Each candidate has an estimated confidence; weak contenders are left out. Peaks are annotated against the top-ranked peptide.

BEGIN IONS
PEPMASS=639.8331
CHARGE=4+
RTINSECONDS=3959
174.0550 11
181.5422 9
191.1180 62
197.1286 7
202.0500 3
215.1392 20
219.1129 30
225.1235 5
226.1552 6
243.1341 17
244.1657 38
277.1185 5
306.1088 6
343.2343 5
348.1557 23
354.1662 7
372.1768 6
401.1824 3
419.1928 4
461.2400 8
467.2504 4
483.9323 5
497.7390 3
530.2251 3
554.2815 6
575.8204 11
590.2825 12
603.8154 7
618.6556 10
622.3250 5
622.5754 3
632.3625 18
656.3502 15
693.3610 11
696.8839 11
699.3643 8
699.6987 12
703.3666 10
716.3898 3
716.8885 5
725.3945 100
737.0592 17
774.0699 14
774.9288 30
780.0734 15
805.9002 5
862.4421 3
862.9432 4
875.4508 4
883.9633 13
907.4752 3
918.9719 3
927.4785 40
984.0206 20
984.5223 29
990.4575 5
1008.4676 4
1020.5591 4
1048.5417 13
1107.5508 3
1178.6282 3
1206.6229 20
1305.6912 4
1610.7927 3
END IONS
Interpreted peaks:
a2: 191.12
int VP: 197.13
int LT: 215.14
b2: 219.11
int EL-H2O: 225.12
y2-H2O: 226.16
int EL: 243.13
y2: 244.17
int FE: 277.12
int SW(diox): 306.11
y3: 343.23
b3: 348.16
int ELE-H2O: 354.17
int ELE: 372.18
int LSW(diox)-H2O: 401.18
int LSW(diox): 419.19
b4: 461.24
y13+++: 483.93
y10++: 575.82
b5: 590.28
y16+++: 618.66
y11++: 632.36
y17+++: 656.35
y12++: 696.88
y18+++: 699.36
y18+++ 13C: 699.70
b6: 703.37
y13-H2O++: 716.39
y13-NH3++: 716.89
y13++: 725.39
y19+++: 737.06
y14++: 774.93
y20+++: 780.07
y15-NH3++: 875.45
y15++: 883.96
y16-NH3++: 918.97
y16++: 927.48
y17++: 984.02
y17++ 13C: 984.52
b8-H2O: 990.46
b8: 1008.47
y18++: 1048.54
Putative peptide: AFELELSW(diox)VGELTNGRHEIVPK (prob. 90%)
Modified residues: dioxidation on W8
Calculated monoisotopic mass: 2555.3020 Da
Matched intensity: 83%
Protein's organism: Homo sapiens
Measured neutral mass: 2555.303 Da
Stretches of unproven order: A1-F2, T13-I19, P21-K22

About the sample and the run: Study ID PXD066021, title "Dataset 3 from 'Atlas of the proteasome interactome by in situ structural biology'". Species: Homo sapiens. Experimental condition: strain: HCT116; material: cells; genotype: RPN11 biotin-TEV tagged knock-in; treatment: in situ SDA UV crosslinking. The peptides result from digestion with trypsin. Instrument | Orbitrap Eclipse.